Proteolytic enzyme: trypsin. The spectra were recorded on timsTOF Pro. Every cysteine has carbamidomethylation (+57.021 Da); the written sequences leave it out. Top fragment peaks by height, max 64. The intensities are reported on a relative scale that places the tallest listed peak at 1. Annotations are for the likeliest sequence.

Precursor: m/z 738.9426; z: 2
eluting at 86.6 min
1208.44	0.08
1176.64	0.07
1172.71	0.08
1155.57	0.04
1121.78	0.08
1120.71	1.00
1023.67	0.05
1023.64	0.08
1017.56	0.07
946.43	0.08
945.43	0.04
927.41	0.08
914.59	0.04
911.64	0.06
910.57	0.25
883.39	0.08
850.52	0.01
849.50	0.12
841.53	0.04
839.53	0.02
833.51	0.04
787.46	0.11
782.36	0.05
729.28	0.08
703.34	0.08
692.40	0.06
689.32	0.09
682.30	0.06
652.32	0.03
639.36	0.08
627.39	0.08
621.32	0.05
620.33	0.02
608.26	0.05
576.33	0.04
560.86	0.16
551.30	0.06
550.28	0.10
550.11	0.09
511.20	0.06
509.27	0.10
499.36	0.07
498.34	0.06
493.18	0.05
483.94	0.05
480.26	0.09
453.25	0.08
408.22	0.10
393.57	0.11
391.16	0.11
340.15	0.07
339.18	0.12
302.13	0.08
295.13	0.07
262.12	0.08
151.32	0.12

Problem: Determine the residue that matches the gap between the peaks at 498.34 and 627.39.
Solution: Gap: 129.05 | Match: glutamate (E) | Residue mass: 129.04

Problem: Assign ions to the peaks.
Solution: 498.34 y4, 627.39 y5, 839.53 y7, 910.57 y8, 1023.64 y9, 1120.71 y10, 560.86 y10++, 850.52 b8, 340.15 b3-NH3, 550.28 b5-NH3, 620.33 b6-H2O, 621.32 b6-NH3

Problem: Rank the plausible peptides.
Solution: QEVPLAVLEPIIR, 99%

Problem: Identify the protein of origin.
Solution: Serpin peptidase inhibitor, clade I (neuroserpin), member 1 (SERPINI1, A0A8C7S318, Oncorhynchus mykiss), residues 317 to 329; it is shared, with other genes numbering 4.

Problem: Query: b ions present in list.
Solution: b8.